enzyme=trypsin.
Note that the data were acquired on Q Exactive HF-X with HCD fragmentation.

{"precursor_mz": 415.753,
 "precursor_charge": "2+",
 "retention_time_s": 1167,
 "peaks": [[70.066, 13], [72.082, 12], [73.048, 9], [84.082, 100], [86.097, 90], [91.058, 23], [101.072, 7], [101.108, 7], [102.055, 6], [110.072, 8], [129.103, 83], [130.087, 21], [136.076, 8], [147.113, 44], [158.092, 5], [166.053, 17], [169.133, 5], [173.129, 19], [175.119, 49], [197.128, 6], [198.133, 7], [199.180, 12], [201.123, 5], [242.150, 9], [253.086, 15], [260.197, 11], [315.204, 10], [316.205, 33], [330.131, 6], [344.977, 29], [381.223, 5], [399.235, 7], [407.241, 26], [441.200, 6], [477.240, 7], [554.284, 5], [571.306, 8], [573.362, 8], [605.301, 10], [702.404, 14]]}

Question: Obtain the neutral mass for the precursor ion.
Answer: Mass (neutral) 829.491 Da, computed as (m/z − 1.00728) × 2.

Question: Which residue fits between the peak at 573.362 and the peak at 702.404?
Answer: It works out to 129.042, which fits glutamate (E) (residue mass 129.043).

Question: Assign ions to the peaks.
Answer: 147.113: y1; 260.197: y2; 573.362: y5; 702.404: y6; 571.306: b5; 129.103: y1-H2O; 130.087: y1-NH3; 441.200: b4-NH3; 554.284: b5-NH3; 101.108: a1; 407.241: precursor-NH3(2+); 330.131: internal-EAE; 84.082: immonium K-NH3; 86.097: immonium L/I; 102.055: immonium E

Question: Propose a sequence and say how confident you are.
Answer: KEAEIIK
How sure: 90%

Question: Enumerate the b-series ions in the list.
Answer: b5.

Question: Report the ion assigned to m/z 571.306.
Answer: At m/z 571.306 the ion is b5, which denotes the first 5 residues (KEAEI), charge 1+.

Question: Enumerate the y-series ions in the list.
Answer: y1, y2, y5 and y6.

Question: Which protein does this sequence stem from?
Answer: E3 ubiquitin-protein ligase BRE1A (RNF20, Q5VTR2), residues 621 to 627.